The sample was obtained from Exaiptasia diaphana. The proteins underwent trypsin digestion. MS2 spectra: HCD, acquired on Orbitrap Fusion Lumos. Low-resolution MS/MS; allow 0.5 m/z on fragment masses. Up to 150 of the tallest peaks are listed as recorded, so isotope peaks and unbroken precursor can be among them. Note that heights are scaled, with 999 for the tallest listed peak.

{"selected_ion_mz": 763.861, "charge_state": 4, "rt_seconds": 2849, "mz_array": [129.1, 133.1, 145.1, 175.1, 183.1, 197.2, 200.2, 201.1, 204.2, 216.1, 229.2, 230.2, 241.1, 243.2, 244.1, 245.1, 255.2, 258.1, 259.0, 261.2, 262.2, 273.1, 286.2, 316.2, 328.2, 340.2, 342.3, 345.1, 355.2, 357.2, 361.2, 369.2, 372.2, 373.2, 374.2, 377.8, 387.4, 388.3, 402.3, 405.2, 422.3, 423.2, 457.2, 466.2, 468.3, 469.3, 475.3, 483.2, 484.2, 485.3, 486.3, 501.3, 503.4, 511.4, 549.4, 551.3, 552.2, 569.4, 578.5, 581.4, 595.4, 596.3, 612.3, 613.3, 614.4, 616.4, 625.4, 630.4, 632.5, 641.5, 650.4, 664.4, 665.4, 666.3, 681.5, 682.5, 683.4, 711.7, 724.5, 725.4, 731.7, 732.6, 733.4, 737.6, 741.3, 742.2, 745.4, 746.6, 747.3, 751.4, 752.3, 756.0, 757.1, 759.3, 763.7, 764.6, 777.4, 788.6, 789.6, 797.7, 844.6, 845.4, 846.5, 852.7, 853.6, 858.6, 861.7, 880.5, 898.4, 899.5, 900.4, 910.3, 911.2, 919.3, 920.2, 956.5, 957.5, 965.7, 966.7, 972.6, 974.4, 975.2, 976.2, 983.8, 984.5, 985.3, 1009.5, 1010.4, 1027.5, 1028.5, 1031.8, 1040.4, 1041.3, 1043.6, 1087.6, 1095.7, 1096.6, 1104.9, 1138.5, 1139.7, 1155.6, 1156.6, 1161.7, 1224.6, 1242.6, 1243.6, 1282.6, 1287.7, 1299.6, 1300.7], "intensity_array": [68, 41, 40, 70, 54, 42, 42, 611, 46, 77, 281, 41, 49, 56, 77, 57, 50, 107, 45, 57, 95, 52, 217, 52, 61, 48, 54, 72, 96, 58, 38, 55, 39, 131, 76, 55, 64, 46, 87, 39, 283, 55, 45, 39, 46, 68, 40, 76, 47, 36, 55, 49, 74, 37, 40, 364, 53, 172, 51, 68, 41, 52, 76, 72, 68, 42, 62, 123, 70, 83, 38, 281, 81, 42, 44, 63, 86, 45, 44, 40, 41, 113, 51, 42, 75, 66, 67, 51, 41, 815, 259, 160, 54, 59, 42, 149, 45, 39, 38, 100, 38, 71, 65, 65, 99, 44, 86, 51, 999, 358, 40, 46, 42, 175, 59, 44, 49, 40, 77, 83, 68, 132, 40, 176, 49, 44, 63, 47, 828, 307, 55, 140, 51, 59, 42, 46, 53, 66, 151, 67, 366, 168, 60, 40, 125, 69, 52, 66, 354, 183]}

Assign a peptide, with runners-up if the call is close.
QVEEQC(+57.02)AELEDQLQEEQNKVNHLNK
ID confidence: confident, 98%

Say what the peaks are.
261.2: y2, 511.4: y4, 625.4: y5, 724.5: y6, 966.7: y8, 797.7: y13^2, 861.7: y14^2, 919.3: y15^2, 983.8: y16^2, 1040.4: y17^2, 486.3: b4, 845.4: b7, 974.4: b8, 1087.6: b9

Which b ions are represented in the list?
b4, b7, b8 and b9.

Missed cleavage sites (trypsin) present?
Missed cleavage count: 1; located after K19.

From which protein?
Myosin heavy chain (A0A913XA98), residues 984 to 1008 (other genes whose proteins hold it: 1).